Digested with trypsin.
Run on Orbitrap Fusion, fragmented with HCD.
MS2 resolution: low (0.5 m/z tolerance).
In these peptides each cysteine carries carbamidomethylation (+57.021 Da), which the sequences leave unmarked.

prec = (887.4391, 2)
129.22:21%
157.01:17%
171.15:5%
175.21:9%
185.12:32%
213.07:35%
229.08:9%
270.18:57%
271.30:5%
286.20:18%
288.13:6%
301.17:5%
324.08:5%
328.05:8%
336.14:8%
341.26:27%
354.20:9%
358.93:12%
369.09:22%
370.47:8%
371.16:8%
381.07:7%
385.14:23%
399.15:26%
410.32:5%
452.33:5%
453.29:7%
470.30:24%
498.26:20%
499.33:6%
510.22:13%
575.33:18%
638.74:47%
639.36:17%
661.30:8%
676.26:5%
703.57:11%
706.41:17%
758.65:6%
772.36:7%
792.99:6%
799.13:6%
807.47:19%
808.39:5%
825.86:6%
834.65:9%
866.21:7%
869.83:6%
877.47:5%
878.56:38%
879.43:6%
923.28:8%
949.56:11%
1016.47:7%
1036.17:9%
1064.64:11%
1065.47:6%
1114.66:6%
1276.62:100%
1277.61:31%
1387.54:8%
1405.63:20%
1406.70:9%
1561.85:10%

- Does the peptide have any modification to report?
  Negative.

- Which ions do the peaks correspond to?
  y1 = 175.21, y2 = 288.13, y5 = 575.33, y6 = 706.41, y7 = 807.47, y9 = 949.56, y10 = 1064.64, y12 = 1276.62, y12^2 = 638.74, y13 = 1405.63, y13^2 = 703.57, y15 = 1561.85, b2 = 213.07, b3 = 270.18, b4 = 369.09, b5 = 498.26, y13-H2O = 1387.54, y15-H2O^2 = 772.36, a2 = 185.12, a4 or y3-H2O = 341.26, a5 or y4-H2O = 470.30, b5 M+1 = 499.33, y7 M+1 = 808.39, y10 M+1 = 1065.47, y12 M+1 = 1277.61, y13 M+1 = 1406.70

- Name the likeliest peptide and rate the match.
  VIGVEPDDAATMSEALR (99%)